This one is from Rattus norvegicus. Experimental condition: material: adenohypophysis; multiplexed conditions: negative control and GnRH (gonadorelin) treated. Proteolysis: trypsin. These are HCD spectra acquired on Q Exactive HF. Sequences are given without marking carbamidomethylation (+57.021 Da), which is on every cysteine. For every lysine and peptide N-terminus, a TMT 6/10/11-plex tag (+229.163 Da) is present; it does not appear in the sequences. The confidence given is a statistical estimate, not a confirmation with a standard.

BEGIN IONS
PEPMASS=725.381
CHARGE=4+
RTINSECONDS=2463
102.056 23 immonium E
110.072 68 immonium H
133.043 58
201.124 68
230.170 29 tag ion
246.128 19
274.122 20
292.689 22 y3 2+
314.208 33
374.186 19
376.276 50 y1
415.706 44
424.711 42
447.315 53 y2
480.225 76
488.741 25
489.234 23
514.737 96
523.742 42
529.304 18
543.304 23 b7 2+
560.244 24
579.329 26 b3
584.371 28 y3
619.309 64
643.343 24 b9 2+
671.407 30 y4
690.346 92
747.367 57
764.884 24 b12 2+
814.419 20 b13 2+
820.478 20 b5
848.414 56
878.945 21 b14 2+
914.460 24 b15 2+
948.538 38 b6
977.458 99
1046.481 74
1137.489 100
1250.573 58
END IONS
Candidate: YSVLQQHAEADGVEALDTASHAK
Probability correct: 0.99
Lower-ranked matches: none found
PTMs: only the fixed ones | Calculated monoisotopic mass: 2897.4925 Da | Explained intensity: 30% | Cleavages seen: 13 of 22 | Taxon: Rattus norvegicus | Order not shown by the fragments: Y1-V3, L4-Q5, A8-E9, A10-G12, L16-A19